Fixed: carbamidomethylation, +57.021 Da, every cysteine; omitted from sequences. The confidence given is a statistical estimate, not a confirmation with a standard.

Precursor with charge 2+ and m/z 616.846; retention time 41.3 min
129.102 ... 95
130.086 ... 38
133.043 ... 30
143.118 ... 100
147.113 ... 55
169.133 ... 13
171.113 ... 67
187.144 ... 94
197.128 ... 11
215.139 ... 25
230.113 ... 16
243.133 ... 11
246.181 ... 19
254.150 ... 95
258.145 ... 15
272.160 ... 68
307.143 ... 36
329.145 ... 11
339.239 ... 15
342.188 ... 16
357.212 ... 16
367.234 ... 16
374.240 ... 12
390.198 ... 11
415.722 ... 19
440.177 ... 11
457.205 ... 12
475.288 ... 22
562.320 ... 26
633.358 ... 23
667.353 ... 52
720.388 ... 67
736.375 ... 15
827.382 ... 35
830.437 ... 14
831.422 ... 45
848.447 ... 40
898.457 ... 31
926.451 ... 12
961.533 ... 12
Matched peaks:
129.10	y1-H2O
130.09	y1-NH3
143.12	a2
147.11	y1
171.11	b2
187.14	internal-IT-CO
197.13	internal-IT-H2O
215.14	internal-IT
230.11	internal-TQ
246.18	y2
254.15	b3-H2O
272.16	b3
357.21	y3-NH3
367.23	b4-H2O
374.24	y3
415.72	y8-H2O^2
475.29	y4
562.32	y5
633.36	y6
720.39	y7
830.44	y8-H2O
831.42	y8-NH3
848.45	y8
961.53	y9
Call: GITIQSASTQVK (99%)
PTMs: none
Calculated monoisotopic mass: 1231.6772 Da
Bonds covered: 10 of 11
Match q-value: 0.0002
Protein: Elongation factor G 2 (fusA2, Q73NV3)
Organism: Treponema denticola
Precursor neutral mass: 1231.677 Da
Residues the ladder does not order: G1-I2

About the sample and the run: Sample: Treponema denticola ATCC 35405. Sample conditions: strain: ATCC 35405. Digestion was done with trypsin. The peptides were measured on Q Exactive.